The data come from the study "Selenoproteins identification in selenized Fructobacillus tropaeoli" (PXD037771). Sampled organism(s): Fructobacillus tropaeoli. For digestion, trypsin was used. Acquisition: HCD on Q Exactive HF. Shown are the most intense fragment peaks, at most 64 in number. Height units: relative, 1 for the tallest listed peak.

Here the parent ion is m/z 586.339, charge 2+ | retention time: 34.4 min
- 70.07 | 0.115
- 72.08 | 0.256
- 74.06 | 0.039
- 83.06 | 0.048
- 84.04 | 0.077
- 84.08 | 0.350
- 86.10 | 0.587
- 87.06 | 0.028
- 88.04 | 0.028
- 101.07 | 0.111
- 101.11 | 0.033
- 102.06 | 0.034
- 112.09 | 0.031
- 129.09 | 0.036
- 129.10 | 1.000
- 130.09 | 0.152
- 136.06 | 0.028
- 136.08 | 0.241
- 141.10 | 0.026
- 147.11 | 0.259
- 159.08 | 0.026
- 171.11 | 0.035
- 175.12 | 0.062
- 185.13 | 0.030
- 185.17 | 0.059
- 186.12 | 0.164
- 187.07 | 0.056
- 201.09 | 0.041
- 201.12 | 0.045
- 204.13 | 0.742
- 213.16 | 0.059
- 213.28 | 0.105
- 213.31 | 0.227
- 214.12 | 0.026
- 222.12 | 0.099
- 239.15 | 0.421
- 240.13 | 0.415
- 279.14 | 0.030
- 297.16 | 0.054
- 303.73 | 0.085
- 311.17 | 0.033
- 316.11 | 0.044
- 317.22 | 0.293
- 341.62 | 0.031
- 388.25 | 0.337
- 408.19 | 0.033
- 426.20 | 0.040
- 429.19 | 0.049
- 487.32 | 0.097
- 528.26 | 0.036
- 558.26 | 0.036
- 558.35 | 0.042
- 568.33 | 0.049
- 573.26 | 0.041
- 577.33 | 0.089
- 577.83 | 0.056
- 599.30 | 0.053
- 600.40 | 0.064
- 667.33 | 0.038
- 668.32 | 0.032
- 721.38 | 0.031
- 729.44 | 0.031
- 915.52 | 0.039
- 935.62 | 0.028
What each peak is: {"V immonium": 72.08, "E-H2O immonium": 84.04, "K-NH3 immonium": 84.08, "L/I immonium": 86.10, "a1": 101.07, "K immonium": 101.11, "E immonium": 102.06, "y1-H2O": 129.10, "y1-NH3": 130.09, "y1": 147.11, "internal GE-CO": 159.08, "internal VA": 171.11, "internal AL": 185.13, "internal LV-CO": 185.17, "y2-H2O": 186.12, "internal GE": 187.07, "y2": 204.13, "internal LV": 213.16, "b2-H2O": 239.15, "b2-NH3": 240.13, "b3-NH3": 297.16, "internal GEE": 316.11, "y3": 317.22, "y4": 388.25, "b4-NH3": 426.20, "internal GEEL": 429.19, "y5": 487.32, "parent-H2O^2": 577.33, "parent-NH3^2": 577.83, "y6": 600.40, "b6-NH3": 668.32, "y7": 729.44, "y9": 915.52}
Sequence: QKGEELVALGK
P(correct): 0.99
Modifications: none | Chemical formula: C51H90N14O17 | Theoretical neutral mass: 1170.6608 Da | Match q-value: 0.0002 | Protein match: Late embryogenesis abundant protein (FTRO_0012200, A0A3F3GWU1) | Position in protein: 43-53